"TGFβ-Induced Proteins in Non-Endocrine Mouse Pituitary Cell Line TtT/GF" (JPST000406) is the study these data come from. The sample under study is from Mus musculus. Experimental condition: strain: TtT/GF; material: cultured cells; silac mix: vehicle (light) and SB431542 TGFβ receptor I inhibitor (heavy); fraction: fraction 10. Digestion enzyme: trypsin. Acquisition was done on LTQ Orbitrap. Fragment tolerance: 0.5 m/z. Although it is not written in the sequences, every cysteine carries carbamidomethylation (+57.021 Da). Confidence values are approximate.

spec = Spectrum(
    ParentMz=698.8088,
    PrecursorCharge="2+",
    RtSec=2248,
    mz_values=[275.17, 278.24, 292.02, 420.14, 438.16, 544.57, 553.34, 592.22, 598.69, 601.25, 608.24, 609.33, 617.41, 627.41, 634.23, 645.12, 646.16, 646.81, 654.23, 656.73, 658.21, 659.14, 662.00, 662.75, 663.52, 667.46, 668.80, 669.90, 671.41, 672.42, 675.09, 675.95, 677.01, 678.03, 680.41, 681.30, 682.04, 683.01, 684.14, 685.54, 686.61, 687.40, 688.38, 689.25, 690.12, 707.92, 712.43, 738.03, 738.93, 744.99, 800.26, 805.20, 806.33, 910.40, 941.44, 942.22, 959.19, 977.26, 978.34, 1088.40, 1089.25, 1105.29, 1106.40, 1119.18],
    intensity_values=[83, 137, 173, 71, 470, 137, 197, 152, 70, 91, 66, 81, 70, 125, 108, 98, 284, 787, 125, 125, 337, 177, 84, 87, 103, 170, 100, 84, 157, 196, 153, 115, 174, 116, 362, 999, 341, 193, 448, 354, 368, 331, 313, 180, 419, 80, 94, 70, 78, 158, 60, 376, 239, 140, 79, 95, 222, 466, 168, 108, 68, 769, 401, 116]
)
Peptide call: YQQGDFGYCPR[Label:13C(6)]
Estimated probability: 99%
Mods: a heavy SILAC label on R11
Formula: C55[13C]6H83N17O19S
Error: +4.1 ppm
Explained intensity: 37%
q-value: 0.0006
Precursor neutral mass: 1395.603 Da
Fragment ions: {"292.02": "b2+", "438.16": "y3+", "553.34": "y9++", "592.22": "b5+", "601.25": "y4+", "608.24": "y10-H2O++", "617.41": "y10++", "658.21": "y5+", "659.14": "y5+ iso1", "690.12": "precursor-H2O++", "805.20": "y6+", "806.33": "y6+ iso1", "942.22": "b8-NH3+", "959.19": "b8+", "977.26": "y8+", "978.34": "y8+ iso1", "1105.29": "y9+", "1106.40": "y9+ iso1", "1119.18": "b9+"}